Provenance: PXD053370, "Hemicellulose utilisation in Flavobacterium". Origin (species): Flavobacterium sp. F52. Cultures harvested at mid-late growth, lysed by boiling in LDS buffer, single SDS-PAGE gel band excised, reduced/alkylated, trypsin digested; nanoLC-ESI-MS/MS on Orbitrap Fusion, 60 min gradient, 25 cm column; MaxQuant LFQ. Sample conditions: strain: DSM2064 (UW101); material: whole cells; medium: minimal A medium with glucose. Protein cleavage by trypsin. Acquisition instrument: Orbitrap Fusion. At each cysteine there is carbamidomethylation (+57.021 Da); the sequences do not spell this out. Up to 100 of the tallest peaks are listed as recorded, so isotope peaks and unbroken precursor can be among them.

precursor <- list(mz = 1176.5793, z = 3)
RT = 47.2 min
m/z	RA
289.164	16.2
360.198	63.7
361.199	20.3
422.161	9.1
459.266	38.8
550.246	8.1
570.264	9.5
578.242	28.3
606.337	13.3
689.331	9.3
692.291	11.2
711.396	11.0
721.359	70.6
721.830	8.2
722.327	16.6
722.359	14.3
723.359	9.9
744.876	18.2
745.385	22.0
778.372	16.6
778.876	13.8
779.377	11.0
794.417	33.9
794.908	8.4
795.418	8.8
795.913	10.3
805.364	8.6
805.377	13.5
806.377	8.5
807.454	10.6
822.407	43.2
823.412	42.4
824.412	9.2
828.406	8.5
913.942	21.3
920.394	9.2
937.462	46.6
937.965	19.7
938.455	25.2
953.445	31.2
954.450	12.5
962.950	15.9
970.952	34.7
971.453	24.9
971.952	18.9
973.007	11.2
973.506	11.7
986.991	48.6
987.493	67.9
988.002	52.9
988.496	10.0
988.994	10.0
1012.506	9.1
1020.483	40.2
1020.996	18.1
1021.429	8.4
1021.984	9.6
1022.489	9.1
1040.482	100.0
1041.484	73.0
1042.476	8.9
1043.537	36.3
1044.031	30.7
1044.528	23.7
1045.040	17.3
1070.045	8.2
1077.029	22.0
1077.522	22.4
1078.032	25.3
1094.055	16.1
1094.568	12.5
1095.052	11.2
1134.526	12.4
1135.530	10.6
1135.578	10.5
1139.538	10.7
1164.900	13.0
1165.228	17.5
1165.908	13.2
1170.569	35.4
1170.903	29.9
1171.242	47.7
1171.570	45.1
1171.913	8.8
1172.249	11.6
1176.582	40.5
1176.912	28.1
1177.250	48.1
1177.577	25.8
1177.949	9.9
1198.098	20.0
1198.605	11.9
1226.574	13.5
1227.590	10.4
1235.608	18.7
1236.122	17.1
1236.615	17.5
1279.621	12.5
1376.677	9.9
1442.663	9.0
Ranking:
  EYEGVNLDTLQLLVDNGVITDSVSMTDFVANR (0.99)
Modified residues: none
Molecular formula: C152H243N39O55S
Error: +0.7 ppm
Matched intensity: 51%
Neutral mass: 3526.716 Da
Peak identities:
mz,ion
289.16,y2
360.20,y3
361.20,y3 13C
422.16,b3
459.27,y4
550.25,a5
578.24,b5
606.34,y5
692.29,b6
721.36,y6
721.83,y13 2+
722.36,y6 13C
723.36,y6 13C2
778.37,y14 2+
778.88,y14 2+ 13C
779.38,y14 2+ 13C2
805.38,b7
806.38,b7 13C
822.41,y7
823.41,y7 13C
824.41,y7 13C2
920.39,b8
953.45,y8
954.45,y8 13C
970.95,y18 2+
971.45,y18 2+ 13C
971.95,y18 2+ 13C2
1020.48,y19 2+
1021.43,b9
1040.48,y9
1041.48,y9 13C
1077.03,y20 2+
1077.52,y20 2+ 13C
1078.03,y20 2+ 13C2
1134.53,b10
1135.53,b10 13C
1139.54,y10
1170.57,p-H2O 3+
1170.90,p-H2O 3+ 13C
1171.24,p-H2O 3+ 13C2
1171.57,p-H2O 3+ 13C3
1226.57,y11
1442.66,y13